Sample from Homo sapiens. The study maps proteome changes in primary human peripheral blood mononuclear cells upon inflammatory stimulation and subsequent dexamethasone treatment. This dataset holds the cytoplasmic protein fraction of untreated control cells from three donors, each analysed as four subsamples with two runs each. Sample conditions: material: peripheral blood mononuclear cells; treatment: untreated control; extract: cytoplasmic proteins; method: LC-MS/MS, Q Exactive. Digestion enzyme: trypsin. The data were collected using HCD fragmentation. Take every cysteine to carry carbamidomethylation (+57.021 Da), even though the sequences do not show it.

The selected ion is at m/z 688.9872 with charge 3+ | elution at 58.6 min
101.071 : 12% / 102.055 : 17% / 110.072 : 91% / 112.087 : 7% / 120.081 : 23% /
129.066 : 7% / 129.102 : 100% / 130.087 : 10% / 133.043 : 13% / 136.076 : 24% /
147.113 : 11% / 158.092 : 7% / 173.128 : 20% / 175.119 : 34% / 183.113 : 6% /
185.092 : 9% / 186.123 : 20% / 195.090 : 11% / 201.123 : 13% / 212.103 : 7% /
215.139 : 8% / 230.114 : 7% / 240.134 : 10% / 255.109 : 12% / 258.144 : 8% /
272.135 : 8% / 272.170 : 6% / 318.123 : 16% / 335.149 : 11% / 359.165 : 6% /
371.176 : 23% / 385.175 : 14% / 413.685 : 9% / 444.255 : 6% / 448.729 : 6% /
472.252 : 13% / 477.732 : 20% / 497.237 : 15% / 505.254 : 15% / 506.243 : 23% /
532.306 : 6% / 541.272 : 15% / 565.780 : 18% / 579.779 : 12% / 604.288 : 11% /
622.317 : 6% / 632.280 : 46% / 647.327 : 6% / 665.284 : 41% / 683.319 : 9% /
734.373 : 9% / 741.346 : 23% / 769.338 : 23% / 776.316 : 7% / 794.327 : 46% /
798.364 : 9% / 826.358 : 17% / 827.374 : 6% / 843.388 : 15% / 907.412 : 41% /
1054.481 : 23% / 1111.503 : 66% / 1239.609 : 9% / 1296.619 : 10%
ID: DRSLCHGKGFLECGICR
Probability: 99%
Precursor mass error: -2.6 ppm
Matched intensity: 71%
Bonds covered: 14 of 16
Protein: Integrin beta-2 (ITGB2, P05107)
Protein positions: 455-471
Organism: Homo sapiens
Neutral mass: 2063.940 Da
Peak annotations:
101.071 : 12% (?) / 102.055 : 17% (immonium E) / 110.072 : 91% (immonium H) / 112.087 : 7% (immonium R-NH3) / 120.081 : 23% (immonium F) /
129.066 : 7% (?) / 129.102 : 100% (?) / 130.087 : 10% (?) / 133.043 : 13% (immonium C(cam)) / 136.076 : 24% (?) /
147.113 : 11% (?) / 158.092 : 7% (y(1)-NH3) / 173.128 : 20% (SL-CO internal) / 175.119 : 34% (y(1)) / 183.113 : 6% (SL-H2O internal) /
185.092 : 9% (?) / 186.123 : 20% (GK internal) / 195.090 : 11% (HG internal) / 201.123 : 13% (SL internal) / 212.103 : 7% (?) /
215.139 : 8% (?) / 230.114 : 7% (?) / 240.134 : 10% (?) / 255.109 : 12% (b(2)-NH3) / 258.144 : 8% (?) /
272.135 : 8% (b(2)) / 272.170 : 6% (?) / 318.123 : 16% (y(2)-NH3) / 335.149 : 11% (y(2)) / 359.165 : 6% (b(3)) /
371.176 : 23% (?) / 385.175 : 14% (b(6)++) / 413.685 : 9% (b(7)++) / 444.255 : 6% (a(4)) / 448.729 : 6% (?) /
472.252 : 13% (b(4)) / 477.732 : 20% (b(8)++) / 497.237 : 15% (b(9)-H2O++) / 505.254 : 15% (y(4)) / 506.243 : 23% (b(9)++) /
532.306 : 6% (?) / 541.272 : 15% (?) / 565.780 : 18% (?) / 579.779 : 12% (b(10)++) / 604.288 : 11% (a(5)) /
622.317 : 6% (?) / 632.280 : 46% (b(5)) / 647.327 : 6% (?) / 665.284 : 41% (y(5)) / 683.319 : 9% (precursor-NH3+++) /
734.373 : 9% (?) / 741.346 : 23% (a(6)) / 769.338 : 23% (b(6)) / 776.316 : 7% (y(6)-H2O) / 794.327 : 46% (y(6)) /
798.364 : 9% (a(7)) / 826.358 : 17% (b(7)) / 827.374 : 6% (?) / 843.388 : 15% (?) / 907.412 : 41% (y(7)) /
1054.481 : 23% (y(8)) / 1111.503 : 66% (y(9)) / 1239.609 : 9% (y(10)) / 1296.619 : 10% (y(11))